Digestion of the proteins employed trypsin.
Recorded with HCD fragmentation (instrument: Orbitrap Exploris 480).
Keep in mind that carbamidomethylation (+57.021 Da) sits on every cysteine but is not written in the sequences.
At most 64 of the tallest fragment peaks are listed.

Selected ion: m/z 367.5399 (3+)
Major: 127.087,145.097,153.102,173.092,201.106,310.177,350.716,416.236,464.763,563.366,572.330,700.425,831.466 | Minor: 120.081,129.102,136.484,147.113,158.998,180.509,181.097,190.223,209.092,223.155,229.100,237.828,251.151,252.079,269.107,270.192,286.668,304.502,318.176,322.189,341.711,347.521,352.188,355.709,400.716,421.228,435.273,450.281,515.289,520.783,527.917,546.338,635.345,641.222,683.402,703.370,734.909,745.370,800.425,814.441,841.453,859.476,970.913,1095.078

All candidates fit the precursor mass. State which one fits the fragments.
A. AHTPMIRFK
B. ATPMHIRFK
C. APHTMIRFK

Option B. In terms of matched b and y ions, the counts are 4 for A, 10 for B and 4 for C.

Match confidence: 99%
Peak labels:
120.081,immonium F
129.102,y1-H2O
145.097,a2
147.113,y1
173.092,b2
201.106,int(PM-CO)
223.155,int(HI-CO)
229.100,int(PM)
251.151,int(HI)
269.107,int(MH)
270.192,int(IR)
310.177,y7^3
350.716,y5^2
416.236,y6^2
450.281,y3
464.763,y7^2
515.289,y8^2
546.338,y4-NH3
563.366,y4
635.345,int(PMHIR)
683.402,y5-NH3
700.425,y5
814.441,y6-NH3
831.466,y6